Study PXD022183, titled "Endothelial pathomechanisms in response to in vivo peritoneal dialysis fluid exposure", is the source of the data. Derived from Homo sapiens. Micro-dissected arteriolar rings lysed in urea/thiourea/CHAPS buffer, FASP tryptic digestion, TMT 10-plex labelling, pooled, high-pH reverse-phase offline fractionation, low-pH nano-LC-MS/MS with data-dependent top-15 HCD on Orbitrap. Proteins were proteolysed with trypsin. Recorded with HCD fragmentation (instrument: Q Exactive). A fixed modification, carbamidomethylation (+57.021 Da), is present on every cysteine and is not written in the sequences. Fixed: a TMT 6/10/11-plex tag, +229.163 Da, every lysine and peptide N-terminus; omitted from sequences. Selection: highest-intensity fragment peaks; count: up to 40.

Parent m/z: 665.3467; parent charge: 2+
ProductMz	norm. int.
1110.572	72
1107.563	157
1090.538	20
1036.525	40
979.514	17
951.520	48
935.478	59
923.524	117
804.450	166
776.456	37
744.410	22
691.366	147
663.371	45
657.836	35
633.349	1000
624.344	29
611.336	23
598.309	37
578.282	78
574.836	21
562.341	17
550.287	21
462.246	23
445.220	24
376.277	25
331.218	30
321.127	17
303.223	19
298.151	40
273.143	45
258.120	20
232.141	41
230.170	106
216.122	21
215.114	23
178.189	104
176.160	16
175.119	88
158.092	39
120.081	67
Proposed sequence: TSCLLFM(ox)GR
Confidence in the match: 99%
Formula: C54[13C]4H97N14[15N]O16S2 | Monoisotopic mass: 1328.6784 Da | Mass error: +0.4 ppm | From protein: Heparin cofactor 2 (SERPIND1, P05546) | Residues whose order the peaks leave open: S2-C3
Assigned peaks: imm F at 120.081; y1-NH3+ at 158.092; y1+ at 175.119; y2-NH3+ at 215.114; intact tag at 230.170; y2+ at 232.141; a1+ at 303.223; b1+ at 331.218; y4-CH4SO+ at 462.246; a3+ at 550.287; b3+ at 578.282; prec-CH4SO++ at 633.349; a4+ at 663.371; b4+ at 691.366; a5+ at 776.456; b5+ at 804.450; a6+ at 923.524; y8-CH4SO+ at 935.478; b6+ at 951.520